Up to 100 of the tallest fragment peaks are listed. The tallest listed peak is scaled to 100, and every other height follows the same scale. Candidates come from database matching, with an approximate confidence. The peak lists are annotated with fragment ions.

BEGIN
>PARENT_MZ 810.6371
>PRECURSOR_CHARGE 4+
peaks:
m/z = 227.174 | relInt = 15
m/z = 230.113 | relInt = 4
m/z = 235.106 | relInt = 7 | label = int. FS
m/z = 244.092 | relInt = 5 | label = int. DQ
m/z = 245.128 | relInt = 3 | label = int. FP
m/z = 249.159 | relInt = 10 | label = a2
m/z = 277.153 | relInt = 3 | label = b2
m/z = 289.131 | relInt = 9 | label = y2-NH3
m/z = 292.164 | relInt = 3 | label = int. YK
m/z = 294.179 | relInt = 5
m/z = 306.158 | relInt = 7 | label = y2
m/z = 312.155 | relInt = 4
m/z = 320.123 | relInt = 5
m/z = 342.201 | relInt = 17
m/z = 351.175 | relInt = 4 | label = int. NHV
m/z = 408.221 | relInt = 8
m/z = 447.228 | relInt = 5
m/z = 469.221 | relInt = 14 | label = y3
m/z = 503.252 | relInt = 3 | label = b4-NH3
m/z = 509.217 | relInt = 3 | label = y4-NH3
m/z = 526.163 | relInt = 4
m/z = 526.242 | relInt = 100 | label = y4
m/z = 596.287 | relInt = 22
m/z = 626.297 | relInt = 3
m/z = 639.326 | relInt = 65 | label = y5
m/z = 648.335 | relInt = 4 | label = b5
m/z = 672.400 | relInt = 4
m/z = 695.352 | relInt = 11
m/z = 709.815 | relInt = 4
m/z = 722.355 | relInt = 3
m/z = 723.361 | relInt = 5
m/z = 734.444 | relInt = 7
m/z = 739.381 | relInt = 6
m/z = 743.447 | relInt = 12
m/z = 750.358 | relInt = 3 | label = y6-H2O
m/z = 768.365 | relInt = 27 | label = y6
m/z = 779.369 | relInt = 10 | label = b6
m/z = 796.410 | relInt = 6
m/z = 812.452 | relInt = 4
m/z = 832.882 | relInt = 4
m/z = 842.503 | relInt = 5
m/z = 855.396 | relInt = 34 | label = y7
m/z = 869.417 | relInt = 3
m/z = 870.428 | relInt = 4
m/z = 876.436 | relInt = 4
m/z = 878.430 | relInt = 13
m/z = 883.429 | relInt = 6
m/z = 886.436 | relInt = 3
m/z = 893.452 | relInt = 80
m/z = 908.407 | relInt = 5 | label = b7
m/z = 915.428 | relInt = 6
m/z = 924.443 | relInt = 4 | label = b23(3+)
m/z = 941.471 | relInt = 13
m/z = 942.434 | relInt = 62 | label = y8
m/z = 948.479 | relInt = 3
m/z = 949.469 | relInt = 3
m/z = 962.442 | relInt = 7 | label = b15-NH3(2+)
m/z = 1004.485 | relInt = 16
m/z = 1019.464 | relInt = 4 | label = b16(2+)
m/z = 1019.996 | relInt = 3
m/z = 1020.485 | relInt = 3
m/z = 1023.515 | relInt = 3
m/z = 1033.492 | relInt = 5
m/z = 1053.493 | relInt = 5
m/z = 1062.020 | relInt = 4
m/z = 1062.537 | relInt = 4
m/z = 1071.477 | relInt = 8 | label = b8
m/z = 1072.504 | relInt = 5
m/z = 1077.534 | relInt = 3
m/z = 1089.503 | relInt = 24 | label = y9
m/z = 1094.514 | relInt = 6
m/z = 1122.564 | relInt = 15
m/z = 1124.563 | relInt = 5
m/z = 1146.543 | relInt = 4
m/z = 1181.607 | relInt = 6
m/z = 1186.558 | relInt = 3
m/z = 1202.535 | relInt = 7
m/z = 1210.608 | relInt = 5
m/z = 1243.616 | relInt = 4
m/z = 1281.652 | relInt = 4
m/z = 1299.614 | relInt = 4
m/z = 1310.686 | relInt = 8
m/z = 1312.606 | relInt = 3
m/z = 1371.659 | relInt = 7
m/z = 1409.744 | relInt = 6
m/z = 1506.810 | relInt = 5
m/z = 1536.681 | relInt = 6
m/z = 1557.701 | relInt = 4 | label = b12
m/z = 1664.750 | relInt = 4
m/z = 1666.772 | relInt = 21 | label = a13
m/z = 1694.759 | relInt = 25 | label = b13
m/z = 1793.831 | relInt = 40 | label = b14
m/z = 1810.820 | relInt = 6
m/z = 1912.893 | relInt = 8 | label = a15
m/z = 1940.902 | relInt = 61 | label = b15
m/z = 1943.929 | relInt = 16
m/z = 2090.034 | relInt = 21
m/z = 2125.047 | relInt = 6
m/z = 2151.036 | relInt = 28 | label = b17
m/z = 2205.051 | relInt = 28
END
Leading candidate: IYKDQMEYMLQNHVFPLFSSELGYMR [very strong, 99%]
Mods: none
Precursor error: -3.0 ppm
Intensity explained: 54%
Bonds covered: 18 of 25
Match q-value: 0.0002
Measured neutral mass: 3238.519 Da

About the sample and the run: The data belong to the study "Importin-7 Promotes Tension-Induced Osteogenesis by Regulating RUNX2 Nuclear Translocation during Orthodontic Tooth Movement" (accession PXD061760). Sample species: Rattus norvegicus. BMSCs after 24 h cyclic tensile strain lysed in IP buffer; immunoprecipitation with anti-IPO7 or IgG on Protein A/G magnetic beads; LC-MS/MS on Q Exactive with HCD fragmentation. Proteolytic enzyme: trypsin. The mass spectrometer used for acquisition was Q Exactive. These are deconvoluted peaks, so an ion of higher charge, the precursor included, can appear at its 1+ m/z.